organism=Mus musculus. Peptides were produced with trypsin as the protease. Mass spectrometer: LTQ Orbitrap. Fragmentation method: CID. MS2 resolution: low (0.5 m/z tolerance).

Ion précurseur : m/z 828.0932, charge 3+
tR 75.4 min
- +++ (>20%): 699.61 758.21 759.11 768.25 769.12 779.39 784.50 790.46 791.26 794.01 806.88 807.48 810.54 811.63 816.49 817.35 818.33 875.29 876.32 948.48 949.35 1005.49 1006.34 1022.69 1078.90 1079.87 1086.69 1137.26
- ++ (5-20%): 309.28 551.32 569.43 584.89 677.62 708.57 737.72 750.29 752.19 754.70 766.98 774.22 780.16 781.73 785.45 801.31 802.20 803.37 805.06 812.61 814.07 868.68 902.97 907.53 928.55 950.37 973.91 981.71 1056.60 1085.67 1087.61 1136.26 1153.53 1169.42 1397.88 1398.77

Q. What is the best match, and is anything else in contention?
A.
* NPDM[Oxidation]LFTIHPVDGTFLVWHVK	0.99

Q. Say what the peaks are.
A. 569.43: y4+; 928.55: y7+; 1086.69: y9+; 1397.88: y12+; 699.61: y12++; 768.25: y13++; 875.29: y15++; 1005.49: y17++; 1078.90: y18++; 1136.26: y19++; 758.21: y19+++; 790.46: y20+++; 1085.67: b9+; 551.32: y4-H2O+; 817.35: b7-H2O+; 948.48: b8+ or y16++; 818.33: b7-H2O+ isotope; 1087.61: y9+ isotope